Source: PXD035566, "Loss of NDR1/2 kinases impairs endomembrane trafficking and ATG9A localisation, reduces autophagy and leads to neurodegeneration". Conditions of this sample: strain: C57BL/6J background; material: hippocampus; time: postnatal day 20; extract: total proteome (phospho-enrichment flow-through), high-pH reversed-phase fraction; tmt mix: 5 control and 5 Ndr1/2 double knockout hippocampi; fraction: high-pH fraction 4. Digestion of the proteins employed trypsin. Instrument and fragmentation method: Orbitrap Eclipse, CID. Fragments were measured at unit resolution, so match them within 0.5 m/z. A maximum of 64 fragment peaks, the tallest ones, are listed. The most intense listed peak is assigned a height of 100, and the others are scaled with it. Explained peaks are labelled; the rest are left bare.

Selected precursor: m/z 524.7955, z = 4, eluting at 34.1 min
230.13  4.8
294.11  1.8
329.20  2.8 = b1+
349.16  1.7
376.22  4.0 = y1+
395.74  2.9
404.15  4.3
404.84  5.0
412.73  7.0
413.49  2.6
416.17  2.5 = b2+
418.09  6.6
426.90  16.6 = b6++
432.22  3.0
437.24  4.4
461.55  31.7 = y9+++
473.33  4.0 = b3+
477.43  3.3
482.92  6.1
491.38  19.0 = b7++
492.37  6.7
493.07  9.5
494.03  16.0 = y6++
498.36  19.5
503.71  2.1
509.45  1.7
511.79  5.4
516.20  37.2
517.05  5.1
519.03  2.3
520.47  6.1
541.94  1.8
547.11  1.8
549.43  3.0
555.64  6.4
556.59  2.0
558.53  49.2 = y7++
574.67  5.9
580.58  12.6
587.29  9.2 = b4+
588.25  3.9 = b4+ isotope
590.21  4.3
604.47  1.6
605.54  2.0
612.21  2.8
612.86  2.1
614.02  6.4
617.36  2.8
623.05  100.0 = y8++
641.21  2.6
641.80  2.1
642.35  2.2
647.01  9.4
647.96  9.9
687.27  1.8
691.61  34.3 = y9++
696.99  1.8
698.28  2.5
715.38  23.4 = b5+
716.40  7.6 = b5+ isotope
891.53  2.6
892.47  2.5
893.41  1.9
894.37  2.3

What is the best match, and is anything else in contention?
(+229.16)-VSGNQHEELQNVRK(+229.16) (prob. 99%)